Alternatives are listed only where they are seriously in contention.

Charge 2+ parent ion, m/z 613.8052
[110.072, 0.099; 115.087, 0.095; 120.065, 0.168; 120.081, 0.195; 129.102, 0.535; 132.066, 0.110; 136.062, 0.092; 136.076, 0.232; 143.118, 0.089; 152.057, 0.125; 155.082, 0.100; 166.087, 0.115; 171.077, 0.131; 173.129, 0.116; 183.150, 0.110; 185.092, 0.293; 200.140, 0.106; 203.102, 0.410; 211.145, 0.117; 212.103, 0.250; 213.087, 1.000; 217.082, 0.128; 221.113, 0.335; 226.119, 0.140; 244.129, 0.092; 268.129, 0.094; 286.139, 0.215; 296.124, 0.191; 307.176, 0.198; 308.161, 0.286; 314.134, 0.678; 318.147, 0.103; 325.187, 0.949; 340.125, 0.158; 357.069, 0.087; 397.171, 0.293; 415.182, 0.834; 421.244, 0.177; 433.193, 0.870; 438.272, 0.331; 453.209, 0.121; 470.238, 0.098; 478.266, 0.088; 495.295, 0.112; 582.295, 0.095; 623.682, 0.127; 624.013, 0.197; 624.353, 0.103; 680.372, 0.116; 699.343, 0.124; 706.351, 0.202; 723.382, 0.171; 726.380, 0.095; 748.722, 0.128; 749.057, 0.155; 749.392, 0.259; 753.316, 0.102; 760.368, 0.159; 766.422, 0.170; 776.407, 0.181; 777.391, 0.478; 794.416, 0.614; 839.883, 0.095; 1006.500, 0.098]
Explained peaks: 213.087 int PD, 325.187 b3, 433.193 y4, 415.182 y4-H2O, 314.134 int PDT, 794.416 b9, 777.391 b9-NH3, 203.102 y2-H2O, 221.113 y2, 438.272 b4, 185.092 int PD-CO, 308.161 b3-NH3, 212.103 b2, 706.351 b8-NH3, 307.176 b3-H2O, 296.124 int PDT-H2O, 776.407 b9-H2O, 421.244 b4-NH3, 723.382 b8, 766.422 a9, 120.065 y1, 226.119 int GAP, 217.082 int DT, 211.145 int PI, 495.295 b5, 183.150 int PI-CO, 1006.500 b11, 478.266 b5-NH3
Call: NPIIGNGGAPDTT
Certainty: 99%
Modifications: none
Formula: C51H83N15O20
Monoisotopic mass: 1225.5939 Da
Precursor error: +1.6 ppm
Matched intensity: 65%
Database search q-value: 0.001
From protein: Carbamoyl-phosphate synthase [ammonia], mitochondrial (CPS1, P31327)
Taxon: Homo sapiens
Neutral mass: 1225.596 Da

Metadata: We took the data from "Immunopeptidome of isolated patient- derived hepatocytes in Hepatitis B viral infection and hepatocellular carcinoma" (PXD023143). In terms of species, the sample is from Homo sapiens. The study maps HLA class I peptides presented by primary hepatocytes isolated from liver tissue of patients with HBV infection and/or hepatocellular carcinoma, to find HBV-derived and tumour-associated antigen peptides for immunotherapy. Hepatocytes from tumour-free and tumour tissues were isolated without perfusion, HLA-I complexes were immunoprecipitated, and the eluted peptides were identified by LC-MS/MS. Recorded for this sample: extract: HLA-I bound peptides (immunoprecipitation). The peptides went into the measurement without being digested by a protease. Spectra were acquired by HCD fragmentation; the instrument was Orbitrap Fusion Lumos.